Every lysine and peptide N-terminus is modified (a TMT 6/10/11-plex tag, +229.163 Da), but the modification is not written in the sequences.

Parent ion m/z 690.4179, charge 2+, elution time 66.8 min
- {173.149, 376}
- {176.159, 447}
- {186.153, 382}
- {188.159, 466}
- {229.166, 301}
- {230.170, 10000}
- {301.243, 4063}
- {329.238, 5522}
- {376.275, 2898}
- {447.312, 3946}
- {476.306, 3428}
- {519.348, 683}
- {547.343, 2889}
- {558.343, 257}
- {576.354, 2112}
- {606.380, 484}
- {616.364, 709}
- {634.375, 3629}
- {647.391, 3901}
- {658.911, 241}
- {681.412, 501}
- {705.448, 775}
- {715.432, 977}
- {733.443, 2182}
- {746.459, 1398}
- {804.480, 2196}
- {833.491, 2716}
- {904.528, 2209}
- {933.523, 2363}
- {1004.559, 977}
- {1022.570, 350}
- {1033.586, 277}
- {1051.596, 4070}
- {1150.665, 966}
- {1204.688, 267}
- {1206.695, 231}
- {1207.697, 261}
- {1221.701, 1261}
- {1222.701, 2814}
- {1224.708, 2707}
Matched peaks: 230.170 = whole tag; 301.243 = a1; 329.238 = b1; 376.275 = y1; 447.312 = y2; 476.306 = b2; 558.343 = y3-18; 576.354 = y3; 681.412 = p-18^2; 804.480 = b5; 904.528 = y6; 933.523 = b6; 1004.559 = b7; 1033.586 = y7-18; 1051.596 = y7
Proposed peptide: VFVTQEAK (fairly high)
PTMs: only the fixed ones
Elemental formula: C58[13C]8H108N12[15N]2O17
Error: -1.0 ppm
Cleavages seen: 5 of 7
Species: Drosophila melanogaster
Residues the ladder does not order: V3-Q5

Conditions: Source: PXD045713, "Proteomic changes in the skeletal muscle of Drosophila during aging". The analysed material came from Drosophila melanogaster. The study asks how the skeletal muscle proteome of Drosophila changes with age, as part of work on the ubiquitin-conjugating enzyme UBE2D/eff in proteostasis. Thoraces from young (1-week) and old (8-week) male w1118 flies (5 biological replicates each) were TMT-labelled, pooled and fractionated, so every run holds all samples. Experimental condition: run type: fraction series; strain: w1118; material: thorax (skeletal muscle), male; mixed conditions: age 1 week and 8 weeks; fraction: 4. Proteins were subjected to digestion with trypsin. The spectra come from Orbitrap Fusion, and fragmentation was by HCD.